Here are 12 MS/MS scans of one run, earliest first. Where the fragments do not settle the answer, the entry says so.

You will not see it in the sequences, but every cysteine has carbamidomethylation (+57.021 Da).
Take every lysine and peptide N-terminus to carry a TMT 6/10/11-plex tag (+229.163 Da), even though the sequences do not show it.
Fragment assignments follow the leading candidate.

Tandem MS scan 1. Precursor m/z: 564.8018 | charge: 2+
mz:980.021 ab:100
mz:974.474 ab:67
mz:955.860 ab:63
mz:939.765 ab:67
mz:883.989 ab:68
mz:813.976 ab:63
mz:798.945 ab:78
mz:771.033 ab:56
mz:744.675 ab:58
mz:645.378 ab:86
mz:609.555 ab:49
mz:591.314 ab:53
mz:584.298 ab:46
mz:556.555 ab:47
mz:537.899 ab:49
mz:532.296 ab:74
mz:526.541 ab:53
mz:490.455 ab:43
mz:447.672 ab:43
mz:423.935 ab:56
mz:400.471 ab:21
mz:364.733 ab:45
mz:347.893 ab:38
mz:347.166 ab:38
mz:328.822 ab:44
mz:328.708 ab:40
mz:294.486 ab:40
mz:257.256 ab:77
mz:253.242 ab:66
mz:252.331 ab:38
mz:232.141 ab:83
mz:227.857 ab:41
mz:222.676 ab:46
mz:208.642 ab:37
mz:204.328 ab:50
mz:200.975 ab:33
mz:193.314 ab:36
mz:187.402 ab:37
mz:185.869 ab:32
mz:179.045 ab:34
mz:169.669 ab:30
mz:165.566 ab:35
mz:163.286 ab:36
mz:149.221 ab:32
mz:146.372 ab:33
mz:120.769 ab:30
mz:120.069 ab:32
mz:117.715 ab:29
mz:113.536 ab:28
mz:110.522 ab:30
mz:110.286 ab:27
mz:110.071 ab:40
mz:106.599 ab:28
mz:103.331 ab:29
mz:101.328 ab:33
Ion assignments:
232.14: y2
347.17: y3
532.30: b3
645.38: b4
110.07: immonium H
First choice: TNSLHDGR
Match confidence: low
Precursor neutral mass: 1127.589 Da

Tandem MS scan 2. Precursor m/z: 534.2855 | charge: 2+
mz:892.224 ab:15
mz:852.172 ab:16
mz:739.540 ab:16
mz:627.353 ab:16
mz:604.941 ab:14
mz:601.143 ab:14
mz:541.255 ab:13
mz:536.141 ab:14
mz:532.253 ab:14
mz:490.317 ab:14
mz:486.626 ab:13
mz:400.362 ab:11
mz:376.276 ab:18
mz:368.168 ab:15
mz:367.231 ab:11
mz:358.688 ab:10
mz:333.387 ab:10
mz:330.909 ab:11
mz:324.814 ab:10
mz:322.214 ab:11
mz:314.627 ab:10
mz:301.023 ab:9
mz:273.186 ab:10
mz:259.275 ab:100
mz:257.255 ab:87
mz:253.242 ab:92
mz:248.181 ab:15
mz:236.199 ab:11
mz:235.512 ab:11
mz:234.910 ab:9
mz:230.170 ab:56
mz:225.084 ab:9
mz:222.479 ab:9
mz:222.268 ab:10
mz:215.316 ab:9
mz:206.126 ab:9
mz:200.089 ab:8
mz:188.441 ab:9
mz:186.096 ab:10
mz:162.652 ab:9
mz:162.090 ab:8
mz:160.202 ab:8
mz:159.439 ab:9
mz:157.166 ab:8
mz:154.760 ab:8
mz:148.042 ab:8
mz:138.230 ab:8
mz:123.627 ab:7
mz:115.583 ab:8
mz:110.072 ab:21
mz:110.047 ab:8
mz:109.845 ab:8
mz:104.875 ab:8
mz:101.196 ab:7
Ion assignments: no assignments
First choice: none found
Precursor neutral mass: 1066.556 Da

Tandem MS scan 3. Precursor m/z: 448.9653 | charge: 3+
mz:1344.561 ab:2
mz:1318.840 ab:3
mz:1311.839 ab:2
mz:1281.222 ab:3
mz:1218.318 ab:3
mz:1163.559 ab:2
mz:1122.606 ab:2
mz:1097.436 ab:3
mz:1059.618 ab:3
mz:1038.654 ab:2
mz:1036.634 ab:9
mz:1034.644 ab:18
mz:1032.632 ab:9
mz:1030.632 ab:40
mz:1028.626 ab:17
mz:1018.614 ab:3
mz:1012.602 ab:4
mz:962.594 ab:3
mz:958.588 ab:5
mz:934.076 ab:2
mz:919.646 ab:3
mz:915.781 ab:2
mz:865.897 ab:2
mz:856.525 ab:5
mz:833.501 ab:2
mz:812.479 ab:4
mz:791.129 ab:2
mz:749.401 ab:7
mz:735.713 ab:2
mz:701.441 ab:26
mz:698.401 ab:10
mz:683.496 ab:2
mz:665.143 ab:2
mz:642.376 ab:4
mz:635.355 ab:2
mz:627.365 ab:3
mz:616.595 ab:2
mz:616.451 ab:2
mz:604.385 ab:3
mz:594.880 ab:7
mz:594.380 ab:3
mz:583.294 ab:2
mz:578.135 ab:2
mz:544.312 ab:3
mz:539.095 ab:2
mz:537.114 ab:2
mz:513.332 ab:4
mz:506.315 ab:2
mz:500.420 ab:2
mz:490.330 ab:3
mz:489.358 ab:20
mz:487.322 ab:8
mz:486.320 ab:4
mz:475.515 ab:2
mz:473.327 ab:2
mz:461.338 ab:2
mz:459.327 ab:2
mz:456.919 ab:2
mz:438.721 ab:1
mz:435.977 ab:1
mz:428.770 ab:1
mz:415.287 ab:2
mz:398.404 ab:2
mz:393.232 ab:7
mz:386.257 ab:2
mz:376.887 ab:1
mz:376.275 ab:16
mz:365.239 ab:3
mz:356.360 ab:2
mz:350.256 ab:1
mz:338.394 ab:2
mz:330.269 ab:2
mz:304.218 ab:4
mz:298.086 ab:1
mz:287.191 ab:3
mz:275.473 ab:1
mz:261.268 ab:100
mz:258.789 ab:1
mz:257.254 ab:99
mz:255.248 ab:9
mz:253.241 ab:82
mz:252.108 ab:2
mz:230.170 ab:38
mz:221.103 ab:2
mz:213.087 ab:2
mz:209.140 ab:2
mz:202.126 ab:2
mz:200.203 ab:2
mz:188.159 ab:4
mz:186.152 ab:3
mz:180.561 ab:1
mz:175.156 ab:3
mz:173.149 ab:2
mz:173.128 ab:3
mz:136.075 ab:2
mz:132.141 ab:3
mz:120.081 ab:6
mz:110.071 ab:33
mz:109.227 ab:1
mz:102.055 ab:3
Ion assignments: no assignments
First choice: no reliable match
Precursor neutral mass: 1343.874 Da

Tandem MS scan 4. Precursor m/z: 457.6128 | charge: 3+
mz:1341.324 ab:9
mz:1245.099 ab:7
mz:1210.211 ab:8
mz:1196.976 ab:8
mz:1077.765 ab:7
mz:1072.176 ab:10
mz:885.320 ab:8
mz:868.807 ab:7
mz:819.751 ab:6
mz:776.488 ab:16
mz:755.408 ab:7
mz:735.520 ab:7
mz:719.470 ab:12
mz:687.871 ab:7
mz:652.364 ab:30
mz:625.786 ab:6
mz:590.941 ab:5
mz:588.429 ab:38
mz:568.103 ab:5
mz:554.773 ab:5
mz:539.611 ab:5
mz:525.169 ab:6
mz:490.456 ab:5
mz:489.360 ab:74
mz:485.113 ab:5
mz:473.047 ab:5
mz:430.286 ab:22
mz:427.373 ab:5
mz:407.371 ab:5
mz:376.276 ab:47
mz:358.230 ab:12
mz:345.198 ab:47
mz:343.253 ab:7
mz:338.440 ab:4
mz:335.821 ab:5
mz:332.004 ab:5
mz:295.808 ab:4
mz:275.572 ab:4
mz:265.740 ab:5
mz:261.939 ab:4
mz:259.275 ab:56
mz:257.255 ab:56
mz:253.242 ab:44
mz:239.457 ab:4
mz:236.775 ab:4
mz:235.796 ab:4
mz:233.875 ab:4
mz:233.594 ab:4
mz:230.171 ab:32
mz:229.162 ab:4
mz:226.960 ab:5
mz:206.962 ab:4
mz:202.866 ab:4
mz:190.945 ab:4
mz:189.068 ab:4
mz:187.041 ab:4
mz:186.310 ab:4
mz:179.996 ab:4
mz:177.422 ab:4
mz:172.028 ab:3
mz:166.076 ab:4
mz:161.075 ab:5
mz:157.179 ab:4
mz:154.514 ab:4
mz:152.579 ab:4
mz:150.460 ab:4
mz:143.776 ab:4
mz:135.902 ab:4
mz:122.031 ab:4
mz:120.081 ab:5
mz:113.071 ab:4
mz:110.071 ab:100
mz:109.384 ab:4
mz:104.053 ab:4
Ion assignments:
376.28: y1
489.36: y2
588.43: y3
719.47: y4
776.49: y5
345.20: b1
652.36: b4
430.29: a2
161.08: internal-GM-CO
189.07: internal-GM
104.05: immonium M
110.07: immonium H
230.17: tag ion
First choice: DLHGMVLK
Match confidence: high
Error: +0.6 ppm | Organism: Mytilus galloprovincialis | Precursor neutral mass: 1369.817 Da

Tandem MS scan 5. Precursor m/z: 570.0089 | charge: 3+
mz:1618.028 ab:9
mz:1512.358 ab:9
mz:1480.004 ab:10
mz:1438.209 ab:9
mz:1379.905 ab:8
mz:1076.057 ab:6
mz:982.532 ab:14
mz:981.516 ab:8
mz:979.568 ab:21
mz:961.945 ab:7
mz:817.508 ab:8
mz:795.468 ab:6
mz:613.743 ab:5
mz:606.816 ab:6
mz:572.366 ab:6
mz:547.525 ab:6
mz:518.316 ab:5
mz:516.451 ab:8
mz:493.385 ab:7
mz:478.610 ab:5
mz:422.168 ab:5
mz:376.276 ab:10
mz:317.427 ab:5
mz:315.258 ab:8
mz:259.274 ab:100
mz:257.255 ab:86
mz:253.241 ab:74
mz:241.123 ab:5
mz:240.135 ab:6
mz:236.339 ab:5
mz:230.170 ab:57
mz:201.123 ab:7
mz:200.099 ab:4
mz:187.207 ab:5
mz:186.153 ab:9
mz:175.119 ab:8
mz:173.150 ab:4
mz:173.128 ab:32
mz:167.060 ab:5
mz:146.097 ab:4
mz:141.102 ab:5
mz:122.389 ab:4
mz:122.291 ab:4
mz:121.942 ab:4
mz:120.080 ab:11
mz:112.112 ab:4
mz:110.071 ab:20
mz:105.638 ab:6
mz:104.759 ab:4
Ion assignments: no assignments
First choice: not identified
Precursor neutral mass: 1707.005 Da

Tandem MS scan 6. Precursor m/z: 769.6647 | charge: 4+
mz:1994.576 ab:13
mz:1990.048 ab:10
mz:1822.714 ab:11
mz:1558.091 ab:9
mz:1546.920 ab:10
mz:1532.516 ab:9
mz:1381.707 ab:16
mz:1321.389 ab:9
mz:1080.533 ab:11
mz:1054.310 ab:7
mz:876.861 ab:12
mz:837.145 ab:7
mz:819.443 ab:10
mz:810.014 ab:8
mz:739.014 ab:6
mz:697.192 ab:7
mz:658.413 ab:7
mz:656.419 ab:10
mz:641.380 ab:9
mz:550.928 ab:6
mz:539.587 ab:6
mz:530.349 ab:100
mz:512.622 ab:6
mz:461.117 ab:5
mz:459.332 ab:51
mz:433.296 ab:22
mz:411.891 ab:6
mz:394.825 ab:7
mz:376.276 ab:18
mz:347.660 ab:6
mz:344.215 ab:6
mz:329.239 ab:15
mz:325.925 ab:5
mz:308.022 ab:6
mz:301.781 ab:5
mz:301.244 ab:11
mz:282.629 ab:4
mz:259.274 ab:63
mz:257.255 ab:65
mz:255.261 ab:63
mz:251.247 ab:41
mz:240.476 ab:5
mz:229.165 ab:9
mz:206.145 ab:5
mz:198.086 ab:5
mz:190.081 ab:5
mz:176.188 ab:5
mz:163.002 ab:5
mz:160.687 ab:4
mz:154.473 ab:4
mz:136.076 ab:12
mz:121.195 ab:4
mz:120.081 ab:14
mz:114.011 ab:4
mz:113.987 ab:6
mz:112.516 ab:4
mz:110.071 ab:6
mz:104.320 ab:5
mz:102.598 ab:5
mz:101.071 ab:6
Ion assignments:
376.28: y1
433.30: y2
530.35: y3
658.41: y4
329.24: b1
1990.05: b14
641.38: y4-NH3
301.24: a1
101.07: immonium Q
120.08: immonium F
136.08: immonium Y
First choice: VINGADKYSYTFTAENNAQPGK
Match confidence: high
Error: +0.5 ppm | Organism: Mytilus galloprovincialis | Precursor neutral mass: 3074.630 Da

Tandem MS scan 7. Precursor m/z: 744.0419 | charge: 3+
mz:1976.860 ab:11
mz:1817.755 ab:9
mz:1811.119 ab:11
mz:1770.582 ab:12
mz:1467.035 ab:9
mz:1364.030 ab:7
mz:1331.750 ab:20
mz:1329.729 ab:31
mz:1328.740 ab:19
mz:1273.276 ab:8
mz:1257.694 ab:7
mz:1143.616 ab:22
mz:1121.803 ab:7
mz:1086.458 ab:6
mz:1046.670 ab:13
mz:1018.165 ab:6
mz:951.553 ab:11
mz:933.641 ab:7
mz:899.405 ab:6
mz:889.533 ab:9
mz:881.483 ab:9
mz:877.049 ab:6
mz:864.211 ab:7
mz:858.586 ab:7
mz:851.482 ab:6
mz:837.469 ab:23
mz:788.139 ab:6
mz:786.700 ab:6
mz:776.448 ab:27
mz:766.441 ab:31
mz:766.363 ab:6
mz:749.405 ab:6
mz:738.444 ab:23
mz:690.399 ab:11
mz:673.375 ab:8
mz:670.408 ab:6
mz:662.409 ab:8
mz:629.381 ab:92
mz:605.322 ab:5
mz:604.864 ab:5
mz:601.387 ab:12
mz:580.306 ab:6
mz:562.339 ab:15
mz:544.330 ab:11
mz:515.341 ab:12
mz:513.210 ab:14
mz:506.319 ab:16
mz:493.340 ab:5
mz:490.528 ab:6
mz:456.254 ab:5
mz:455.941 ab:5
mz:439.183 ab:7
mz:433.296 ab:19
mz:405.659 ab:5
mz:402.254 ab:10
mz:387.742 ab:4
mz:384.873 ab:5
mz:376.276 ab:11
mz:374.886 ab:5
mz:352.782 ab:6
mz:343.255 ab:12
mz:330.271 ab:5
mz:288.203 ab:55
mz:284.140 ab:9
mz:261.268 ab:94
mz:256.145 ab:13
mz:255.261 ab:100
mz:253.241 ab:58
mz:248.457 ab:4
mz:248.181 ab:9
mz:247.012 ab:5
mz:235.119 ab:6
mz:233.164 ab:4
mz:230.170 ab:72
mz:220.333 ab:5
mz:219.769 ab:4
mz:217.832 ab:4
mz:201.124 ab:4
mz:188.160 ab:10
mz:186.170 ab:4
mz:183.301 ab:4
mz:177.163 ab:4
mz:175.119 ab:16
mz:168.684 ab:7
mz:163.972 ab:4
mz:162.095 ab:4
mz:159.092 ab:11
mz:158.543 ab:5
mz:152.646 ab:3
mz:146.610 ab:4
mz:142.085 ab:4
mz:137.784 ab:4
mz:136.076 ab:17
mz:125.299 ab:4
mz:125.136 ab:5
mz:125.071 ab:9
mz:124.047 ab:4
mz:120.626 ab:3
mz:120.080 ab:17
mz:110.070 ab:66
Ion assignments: no assignments
First choice: no reliable match
Precursor neutral mass: 2229.104 Da
Several fragments fit a peptide of similar m/z: ATLNHPWNDLFQEGK [z=3] - y1 376.28, b2 402.25, y2 433.30, b3 515.34, y3 562.34, b4 629.38, y4 690.40, b5 766.44, y5 837.47

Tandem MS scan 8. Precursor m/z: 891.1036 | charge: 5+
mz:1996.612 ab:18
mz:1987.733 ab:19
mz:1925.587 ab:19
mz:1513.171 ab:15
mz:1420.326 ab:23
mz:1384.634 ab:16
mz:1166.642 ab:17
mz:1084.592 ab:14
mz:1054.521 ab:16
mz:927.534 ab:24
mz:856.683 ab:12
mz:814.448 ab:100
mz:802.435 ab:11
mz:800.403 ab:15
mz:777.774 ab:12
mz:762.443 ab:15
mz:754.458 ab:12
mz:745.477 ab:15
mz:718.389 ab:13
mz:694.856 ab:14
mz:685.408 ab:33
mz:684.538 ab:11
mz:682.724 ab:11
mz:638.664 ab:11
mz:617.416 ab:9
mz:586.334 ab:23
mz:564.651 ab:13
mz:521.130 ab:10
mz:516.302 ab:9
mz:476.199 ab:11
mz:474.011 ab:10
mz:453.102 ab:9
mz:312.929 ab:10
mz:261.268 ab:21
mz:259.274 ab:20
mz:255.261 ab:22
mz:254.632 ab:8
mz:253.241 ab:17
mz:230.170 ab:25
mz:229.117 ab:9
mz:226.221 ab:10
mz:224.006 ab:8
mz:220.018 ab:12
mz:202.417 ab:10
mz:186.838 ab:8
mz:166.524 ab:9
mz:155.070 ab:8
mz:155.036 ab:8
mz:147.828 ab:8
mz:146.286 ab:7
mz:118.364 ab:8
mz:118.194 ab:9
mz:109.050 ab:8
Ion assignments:
617.42: y3
745.48: y4
586.33: b3
685.41: b4
814.45: b5
927.53: b6
230.17: tag ion
First choice: ELNVELASVQSQADKLHQNNTTKDELIQQLK
Match confidence: low
Precursor neutral mass: 4450.482 Da

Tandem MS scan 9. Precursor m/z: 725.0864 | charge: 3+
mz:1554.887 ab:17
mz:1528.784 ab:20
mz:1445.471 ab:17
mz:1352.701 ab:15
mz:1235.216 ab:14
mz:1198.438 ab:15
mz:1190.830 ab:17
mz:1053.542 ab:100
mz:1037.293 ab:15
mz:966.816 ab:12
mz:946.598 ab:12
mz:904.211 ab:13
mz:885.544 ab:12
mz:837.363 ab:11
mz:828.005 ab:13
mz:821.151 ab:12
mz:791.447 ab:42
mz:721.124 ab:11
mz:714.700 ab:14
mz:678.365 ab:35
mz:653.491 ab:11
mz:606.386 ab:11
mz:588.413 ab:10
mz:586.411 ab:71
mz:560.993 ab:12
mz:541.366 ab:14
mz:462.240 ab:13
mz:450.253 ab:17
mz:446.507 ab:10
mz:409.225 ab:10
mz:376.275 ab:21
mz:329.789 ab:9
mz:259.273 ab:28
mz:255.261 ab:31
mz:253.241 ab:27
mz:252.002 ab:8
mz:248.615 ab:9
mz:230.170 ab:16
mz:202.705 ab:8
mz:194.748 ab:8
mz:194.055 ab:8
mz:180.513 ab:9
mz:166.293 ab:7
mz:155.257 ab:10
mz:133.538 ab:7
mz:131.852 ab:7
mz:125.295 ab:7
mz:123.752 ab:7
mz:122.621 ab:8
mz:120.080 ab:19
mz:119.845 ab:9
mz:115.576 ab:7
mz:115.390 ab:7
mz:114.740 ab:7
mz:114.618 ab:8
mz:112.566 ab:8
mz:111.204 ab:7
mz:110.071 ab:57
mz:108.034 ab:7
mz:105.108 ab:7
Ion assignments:
376.28: y1
586.41: y3
450.25: b2
678.37: b4
791.45: b5
1053.54: b7
110.07: immonium H
120.08: immonium F
230.17: tag ion
First choice: GYIDLFDVQAVHPIK
Match confidence: moderate
Precursor neutral mass: 2172.237 Da

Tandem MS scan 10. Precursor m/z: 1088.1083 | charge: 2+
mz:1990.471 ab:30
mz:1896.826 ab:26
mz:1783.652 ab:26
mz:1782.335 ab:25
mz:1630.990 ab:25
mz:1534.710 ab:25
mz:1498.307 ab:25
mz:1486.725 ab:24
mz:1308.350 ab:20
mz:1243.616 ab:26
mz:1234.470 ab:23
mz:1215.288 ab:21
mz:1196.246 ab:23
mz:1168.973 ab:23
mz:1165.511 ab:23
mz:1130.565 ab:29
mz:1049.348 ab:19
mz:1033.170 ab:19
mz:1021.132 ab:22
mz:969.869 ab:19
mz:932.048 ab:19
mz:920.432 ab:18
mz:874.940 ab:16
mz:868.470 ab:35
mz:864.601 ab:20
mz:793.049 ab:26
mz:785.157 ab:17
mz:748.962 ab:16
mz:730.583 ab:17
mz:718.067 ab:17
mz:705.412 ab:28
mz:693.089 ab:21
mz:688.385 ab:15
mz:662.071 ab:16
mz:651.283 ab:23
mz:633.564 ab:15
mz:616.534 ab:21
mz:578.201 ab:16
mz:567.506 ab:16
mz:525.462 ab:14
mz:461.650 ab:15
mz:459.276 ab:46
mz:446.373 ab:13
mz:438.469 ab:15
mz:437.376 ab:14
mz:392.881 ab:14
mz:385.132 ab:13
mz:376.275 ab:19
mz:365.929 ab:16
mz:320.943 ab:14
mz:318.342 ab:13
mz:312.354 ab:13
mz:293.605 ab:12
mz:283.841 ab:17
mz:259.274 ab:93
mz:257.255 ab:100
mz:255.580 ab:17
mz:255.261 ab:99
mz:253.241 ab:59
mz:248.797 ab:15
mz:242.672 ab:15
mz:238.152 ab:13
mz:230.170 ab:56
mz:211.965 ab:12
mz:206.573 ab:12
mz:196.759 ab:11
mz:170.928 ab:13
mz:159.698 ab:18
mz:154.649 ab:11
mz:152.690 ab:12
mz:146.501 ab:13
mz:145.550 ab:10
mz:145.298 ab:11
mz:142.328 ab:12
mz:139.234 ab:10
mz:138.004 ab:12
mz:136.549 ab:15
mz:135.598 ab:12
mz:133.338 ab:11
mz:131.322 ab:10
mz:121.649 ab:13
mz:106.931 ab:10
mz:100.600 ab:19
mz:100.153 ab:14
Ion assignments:
376.28: y1
459.28: b2
705.41: b4
868.47: b5
1130.57: b7
1486.73: b10
688.39: b4-NH3
230.17: tag ion
First choice: QTVFYFDQLDLTVK
Match confidence: low
Precursor neutral mass: 2174.202 Da

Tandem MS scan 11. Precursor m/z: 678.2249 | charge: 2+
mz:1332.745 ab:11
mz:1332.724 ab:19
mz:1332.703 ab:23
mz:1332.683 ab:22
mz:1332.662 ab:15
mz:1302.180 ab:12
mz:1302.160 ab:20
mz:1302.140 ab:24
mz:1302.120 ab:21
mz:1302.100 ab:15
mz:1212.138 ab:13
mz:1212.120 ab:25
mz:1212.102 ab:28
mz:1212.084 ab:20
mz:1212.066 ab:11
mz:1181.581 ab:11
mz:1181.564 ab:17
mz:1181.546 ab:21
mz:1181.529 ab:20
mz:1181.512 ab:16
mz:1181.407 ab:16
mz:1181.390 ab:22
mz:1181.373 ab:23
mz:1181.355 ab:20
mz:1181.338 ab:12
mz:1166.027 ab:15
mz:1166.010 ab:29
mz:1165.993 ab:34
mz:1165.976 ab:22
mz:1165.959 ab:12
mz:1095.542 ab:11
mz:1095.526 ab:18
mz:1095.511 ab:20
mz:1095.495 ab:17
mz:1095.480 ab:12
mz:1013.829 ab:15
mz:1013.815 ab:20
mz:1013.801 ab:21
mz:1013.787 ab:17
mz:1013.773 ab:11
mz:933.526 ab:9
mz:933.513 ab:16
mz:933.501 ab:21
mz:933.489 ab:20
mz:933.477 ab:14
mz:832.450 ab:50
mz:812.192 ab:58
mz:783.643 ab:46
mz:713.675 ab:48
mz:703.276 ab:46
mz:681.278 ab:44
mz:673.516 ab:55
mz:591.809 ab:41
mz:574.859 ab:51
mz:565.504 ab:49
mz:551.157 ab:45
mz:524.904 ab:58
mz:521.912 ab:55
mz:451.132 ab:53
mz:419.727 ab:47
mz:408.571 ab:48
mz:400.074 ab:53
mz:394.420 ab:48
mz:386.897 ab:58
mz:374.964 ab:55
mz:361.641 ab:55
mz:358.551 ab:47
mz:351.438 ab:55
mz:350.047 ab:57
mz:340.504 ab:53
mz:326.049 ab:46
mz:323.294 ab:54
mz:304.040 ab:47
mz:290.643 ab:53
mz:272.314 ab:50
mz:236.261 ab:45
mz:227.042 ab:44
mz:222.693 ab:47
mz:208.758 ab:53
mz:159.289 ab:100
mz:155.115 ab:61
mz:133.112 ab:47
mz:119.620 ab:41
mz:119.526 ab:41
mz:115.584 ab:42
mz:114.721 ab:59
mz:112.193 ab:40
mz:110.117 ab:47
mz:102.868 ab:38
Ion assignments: no assignments
First choice: unknown
Precursor neutral mass: 1354.435 Da

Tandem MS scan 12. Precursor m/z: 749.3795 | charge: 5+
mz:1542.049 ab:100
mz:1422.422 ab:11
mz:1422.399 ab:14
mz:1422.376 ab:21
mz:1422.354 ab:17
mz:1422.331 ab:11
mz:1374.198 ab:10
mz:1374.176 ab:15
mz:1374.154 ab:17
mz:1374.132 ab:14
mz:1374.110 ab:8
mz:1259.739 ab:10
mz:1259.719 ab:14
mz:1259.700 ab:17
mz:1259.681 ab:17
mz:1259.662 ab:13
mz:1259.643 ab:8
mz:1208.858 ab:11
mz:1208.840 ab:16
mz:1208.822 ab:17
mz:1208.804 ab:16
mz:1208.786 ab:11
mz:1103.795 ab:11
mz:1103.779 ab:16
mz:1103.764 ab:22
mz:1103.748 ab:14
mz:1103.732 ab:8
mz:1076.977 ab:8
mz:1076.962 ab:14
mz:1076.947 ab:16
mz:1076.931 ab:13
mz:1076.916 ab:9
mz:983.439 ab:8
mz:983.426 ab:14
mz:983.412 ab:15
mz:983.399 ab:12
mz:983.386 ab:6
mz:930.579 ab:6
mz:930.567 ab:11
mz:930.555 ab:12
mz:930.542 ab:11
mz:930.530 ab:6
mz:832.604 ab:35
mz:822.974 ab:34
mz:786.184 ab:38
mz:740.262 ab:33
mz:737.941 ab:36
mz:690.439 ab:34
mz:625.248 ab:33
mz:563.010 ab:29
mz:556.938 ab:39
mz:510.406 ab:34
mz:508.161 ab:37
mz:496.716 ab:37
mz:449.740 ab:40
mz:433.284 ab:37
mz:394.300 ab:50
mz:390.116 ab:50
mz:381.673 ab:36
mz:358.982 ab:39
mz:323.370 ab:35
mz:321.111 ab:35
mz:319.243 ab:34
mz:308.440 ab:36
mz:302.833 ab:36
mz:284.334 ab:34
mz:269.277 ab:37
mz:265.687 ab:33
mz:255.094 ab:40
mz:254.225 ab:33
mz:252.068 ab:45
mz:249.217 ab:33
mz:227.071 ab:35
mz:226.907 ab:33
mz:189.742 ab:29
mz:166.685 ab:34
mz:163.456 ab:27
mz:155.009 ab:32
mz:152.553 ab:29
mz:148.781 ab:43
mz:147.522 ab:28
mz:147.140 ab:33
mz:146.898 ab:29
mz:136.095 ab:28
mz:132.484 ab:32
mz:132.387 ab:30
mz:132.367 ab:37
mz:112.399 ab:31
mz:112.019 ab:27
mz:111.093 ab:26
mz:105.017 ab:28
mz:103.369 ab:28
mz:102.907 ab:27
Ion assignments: no assignments
First choice: no confident match
Precursor neutral mass: 3741.861 Da

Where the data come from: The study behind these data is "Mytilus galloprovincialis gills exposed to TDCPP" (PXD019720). Taxonomy: Mytilus galloprovincialis. Recorded for this sample: run type: fraction series; material: gills; mixed conditions: control, solvent control (acetone) and TDCPP 10 µg/L at 7 and 28 days; extract: high pH reversed-phase peptide fraction; fraction: fraction 6. Proteolysis was carried out with trypsin. The peptides were measured on LTQ Orbitrap Elite.